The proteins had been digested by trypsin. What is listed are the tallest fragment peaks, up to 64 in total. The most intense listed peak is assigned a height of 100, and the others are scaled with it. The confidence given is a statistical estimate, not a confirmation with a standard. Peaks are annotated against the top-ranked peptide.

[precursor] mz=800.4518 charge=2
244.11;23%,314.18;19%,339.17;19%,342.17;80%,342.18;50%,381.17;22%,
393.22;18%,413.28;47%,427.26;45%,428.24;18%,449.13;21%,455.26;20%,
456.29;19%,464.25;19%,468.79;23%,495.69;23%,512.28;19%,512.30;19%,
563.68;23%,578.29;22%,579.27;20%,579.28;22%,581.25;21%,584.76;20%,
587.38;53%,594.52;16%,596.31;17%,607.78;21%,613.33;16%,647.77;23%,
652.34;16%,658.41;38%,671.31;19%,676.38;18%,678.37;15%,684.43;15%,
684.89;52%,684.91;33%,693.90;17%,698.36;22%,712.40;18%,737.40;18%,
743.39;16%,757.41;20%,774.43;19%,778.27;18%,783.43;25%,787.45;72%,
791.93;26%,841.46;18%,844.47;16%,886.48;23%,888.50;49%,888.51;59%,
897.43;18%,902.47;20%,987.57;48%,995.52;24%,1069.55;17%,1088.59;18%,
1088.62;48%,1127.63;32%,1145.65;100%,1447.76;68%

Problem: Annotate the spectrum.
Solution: 314.18 -> a3, 342.17 -> b3, 427.26 -> a4, 455.26 -> b4, 456.29 -> y4-H2O, 512.28 -> b5, 587.38 -> y5, 596.31 -> b6-NH3, 613.33 -> b6, 658.41 -> y6, 684.89 -> y13-H2O++, 693.90 -> y13++, 712.40 -> b7, 787.45 -> y7, 791.93 -> parent-NH3++, 888.50 -> y8, 987.57 -> y9, 995.52 -> b10-H2O, 1088.62 -> y10, 1127.63 -> y11-H2O, 1145.65 -> y11

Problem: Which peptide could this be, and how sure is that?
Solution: VNQIGTVTEAIEVVK
Match confidence: 0.99

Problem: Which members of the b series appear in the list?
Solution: b3, b4, b5, b6 and b7.

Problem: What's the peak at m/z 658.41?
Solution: That peak, m/z 658.41, is y6: the last 6 residues (AIEVVK), charge 1+.